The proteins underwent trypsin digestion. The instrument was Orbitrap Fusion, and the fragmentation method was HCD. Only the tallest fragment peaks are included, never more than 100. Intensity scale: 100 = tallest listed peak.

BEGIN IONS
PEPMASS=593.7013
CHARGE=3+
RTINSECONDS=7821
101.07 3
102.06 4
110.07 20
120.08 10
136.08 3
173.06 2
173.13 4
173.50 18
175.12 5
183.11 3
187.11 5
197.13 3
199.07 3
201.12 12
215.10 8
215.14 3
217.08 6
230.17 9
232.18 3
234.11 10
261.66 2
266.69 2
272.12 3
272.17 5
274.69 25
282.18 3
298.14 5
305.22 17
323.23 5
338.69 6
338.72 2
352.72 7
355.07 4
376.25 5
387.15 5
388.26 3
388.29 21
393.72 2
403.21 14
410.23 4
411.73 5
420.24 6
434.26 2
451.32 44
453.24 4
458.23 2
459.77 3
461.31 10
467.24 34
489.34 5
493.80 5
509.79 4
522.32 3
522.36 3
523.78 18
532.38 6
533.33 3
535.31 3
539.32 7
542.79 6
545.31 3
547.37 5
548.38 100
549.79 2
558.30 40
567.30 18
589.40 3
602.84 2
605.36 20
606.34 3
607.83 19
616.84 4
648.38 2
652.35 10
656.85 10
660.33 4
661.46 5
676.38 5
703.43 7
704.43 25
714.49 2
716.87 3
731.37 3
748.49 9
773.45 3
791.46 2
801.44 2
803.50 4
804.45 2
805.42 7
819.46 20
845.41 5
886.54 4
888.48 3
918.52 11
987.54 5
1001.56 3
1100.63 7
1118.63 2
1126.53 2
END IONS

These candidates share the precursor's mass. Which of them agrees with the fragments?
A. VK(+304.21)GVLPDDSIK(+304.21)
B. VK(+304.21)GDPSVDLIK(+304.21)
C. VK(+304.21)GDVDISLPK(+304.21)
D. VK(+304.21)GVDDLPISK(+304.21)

Pick C, VK(+304.21)GDVDISLPK(+304.21). b and y ions that find a matching peak: 4 for A, 6 for B, 13 for C and 8 for D.

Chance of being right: 99%
Labelled peaks: 548.38 y2, 451.32 y1, 704.43 b4, 274.69 y2(2+), 605.36 internal K(+304.21)GD, 305.22 cleaved tag, 918.52 b6, 748.49 y4, 1100.63 b8-H2O, 352.72 b4(2+), 532.38 b2, 387.15 internal GDVD, 661.46 y3, 803.50 b5, 459.77 b6(2+), 272.12 internal GDV, 589.40 b3, 266.69 b2(2+)